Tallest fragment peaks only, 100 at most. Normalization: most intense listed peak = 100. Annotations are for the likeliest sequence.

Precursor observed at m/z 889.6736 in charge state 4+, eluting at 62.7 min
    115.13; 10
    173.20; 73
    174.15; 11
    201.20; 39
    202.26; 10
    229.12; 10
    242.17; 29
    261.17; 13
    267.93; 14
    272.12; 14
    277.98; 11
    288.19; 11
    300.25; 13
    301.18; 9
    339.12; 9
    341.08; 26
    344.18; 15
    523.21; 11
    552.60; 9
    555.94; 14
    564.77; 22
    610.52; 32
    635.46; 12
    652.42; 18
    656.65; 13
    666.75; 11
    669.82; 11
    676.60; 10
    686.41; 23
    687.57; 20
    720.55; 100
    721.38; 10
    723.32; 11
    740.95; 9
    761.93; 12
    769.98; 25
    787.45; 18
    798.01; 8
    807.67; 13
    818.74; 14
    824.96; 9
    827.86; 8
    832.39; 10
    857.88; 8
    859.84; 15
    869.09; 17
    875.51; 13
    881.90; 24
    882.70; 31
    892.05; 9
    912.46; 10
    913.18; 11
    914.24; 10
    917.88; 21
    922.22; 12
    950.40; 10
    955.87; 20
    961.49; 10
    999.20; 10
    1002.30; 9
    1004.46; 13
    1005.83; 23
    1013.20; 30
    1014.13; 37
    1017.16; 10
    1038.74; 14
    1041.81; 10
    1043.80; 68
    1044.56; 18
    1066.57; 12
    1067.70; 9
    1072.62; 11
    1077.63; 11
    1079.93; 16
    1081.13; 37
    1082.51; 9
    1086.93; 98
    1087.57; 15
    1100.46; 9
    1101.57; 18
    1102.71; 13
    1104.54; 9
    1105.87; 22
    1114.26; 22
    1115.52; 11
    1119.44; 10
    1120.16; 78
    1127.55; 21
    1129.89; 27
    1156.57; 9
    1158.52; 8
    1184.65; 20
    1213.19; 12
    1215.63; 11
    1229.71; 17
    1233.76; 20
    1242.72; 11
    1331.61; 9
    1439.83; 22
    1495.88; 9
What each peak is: y6 (686.41), y7 +T (787.45), y10 +PNE (1127.55), y19 2+ (1013.20), y20 2+ +E (1077.63), y22 2+ +DV (1184.65), b2 +SL (201.20), b3 +V (300.25), b11 2+ (652.42), a2 (173.20), a3 (272.12)
What it could be:
  SLVEDFEDRPDVEPSGEDKAVNPNETPTLAER: confident, 99%
Chemical formula: C150H235N41O59
Explained intensity: 15%
Bonds covered: 9 of 31
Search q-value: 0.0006
Order not shown by the fragments: S1-L2, E4-P10, P14-N22, P23-E25, P27-R32

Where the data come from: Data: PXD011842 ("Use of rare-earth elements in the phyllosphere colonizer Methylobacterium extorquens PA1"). Sample origin: Methylorubrum extorquens PA1. Experimental condition: strain: PA1; material: bacterial cells; setting: in planta (Arabidopsis thaliana phyllosphere). Proteolysis was carried out with trypsin. Instrument: Orbitrap Fusion, HCD. Fragments were measured at unit resolution, so match them within 0.5 m/z.